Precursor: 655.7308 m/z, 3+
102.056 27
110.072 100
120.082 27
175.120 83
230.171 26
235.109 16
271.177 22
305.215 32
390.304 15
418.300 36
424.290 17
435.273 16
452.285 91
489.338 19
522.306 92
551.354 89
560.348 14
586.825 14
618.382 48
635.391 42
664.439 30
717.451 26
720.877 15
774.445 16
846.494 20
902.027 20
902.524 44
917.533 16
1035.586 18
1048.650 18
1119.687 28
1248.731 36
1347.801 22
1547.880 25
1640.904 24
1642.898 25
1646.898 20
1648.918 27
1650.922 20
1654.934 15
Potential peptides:
  [TMTpro]-LAEVEAALEK[TMTpro]QR: high
Modifications: a TMTpro tag on the N-terminus and a TMTpro tag on K10
Matched intensity: 37%
Bond coverage: 7 of 11
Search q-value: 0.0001
Protein match: Plectin (Plec, Q9QXS1)
Position in protein: 1507-1518
Organism: Mus musculus
Neutral mass: 1964.171 Da
Fragment assignments:
102.056 27 E immonium
110.072 100 none
120.082 27 none
175.120 83 y1
230.171 26 none
235.109 16 none
271.177 22 none
305.215 32 cleaved tag
390.304 15 a1
418.300 36 b1
424.290 17 none
435.273 16 none
452.285 91 none
489.338 19 b2
522.306 92 none
551.354 89 none
560.348 14 y7^2
586.825 14 none
618.382 48 b3
635.391 42 none
664.439 30 none
717.451 26 b4
720.877 15 none
774.445 16 y11^2
846.494 20 b5
902.027 20 none
902.524 44 none
917.533 16 b6
1035.586 18 none
1048.650 18 y6
1119.687 28 y7
1248.731 36 y8
1347.801 22 y9
1547.880 25 y11
1640.904 24 none
1642.898 25 none
1646.898 20 none
1648.918 27 none
1650.922 20 none
1654.934 15 none

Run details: Sample species: Mus musculus. Recorded for this sample: run type: fraction series; material: liver; fraction: 48. Cleavage enzyme: trypsin. Setup: Orbitrap Exploris 480, HCD.